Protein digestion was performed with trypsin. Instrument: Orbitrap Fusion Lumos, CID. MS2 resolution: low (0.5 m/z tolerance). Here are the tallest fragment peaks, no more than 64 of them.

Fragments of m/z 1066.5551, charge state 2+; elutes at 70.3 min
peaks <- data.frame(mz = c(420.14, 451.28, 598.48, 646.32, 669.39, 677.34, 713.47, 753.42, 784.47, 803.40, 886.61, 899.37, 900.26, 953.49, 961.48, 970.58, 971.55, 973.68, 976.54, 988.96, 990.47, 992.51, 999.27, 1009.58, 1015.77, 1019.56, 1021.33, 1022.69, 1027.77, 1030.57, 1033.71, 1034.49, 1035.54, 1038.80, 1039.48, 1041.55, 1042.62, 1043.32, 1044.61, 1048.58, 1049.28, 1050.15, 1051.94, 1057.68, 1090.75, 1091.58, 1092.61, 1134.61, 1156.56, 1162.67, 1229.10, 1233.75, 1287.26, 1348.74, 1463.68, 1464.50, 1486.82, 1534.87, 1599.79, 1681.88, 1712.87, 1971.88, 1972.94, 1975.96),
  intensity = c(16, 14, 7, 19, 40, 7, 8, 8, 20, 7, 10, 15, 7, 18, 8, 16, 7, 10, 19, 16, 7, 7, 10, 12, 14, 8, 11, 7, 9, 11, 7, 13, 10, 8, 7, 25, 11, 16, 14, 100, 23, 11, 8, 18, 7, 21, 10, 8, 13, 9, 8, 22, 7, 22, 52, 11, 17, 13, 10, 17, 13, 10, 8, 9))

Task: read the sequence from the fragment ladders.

The precursor has m/z 1066.5551 and charge 2+, which gives a neutral mass of 2131.096 Da.

y series, read from the C-terminus, starting from water plus a proton (19.018):
y1 451.28: +432.26 = K(+304.21)
y2 598.48: +147.20 = F
y3 669.39: +70.91 = A
y4 784.47: +115.08 = D
y5 899.37: +114.90 = D
y6 970.58: +71.21 = A
y7 1041.55: +70.97 = A
y8 1156.56: +115.01 = D
y(n) 1486.82: +330.26 = a gap (residues unknown)
y(n) 1599.79: +112.97 = L/I
y(n) 1712.87: +113.08 = L/I
Step from the final y ion to the whole peptide (MH+): 419.23 = D with the terminal +304.21

Beginning at a proton (1.007), read the b ions from the N-terminus:
b1 420.14: +419.13 = D with the terminal +304.21
b3 646.32: +226.18 = a mass that would fit E + P, or L/I + L/I
b(n) 976.54: +330.22 = a gap (residues unknown)
b(n) 1091.58: +115.04 = D
b(n) 1162.67: +71.09 = A
b(n) 1233.75: +71.08 = A
b(n) 1348.74: +114.99 = D
b(n) 1463.68: +114.94 = D
b(n) 1534.87: +71.19 = A
b(n) 1681.88: +147.01 = F
Whole peptide (MH+, less water) minus the last b ion: 432.21 = K(+304.21)

What the steps support is [TMTpro]-DLL[330.22]DAADDAFK[TMTpro]; they leave the rest open. L is written for L/I.

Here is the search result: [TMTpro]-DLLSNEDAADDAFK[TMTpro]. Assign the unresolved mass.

SNE weighs 330.118, for the gap of 330.22.
Its calculated mass is 2131.093 Da, and the precursor gives 2131.096.

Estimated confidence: secure
Peak annotations: 1463.68: b11; 669.39: y3; 1041.55: y7; 1348.74: b10; 1233.75: b9; 1091.58: b7; 784.47: y4; 646.32: b3; 976.54: b6; 953.49: y6-NH3; 1057.68: precursor-H2O++; 1681.88: b13; 1486.82: y11; 970.58: y6; 420.14: b1; 899.37: y5; 451.28: y1; 1712.87: y13; 1534.87: b12; 1156.56: y8; 1042.62: y7 iso1; 1464.50: b11 iso1; 1599.79: y12; 1092.61: b7 iso1; 1162.67: b8; 1134.61: a8; 598.48: y2; 971.55: y6 iso1; 900.26: y5 iso1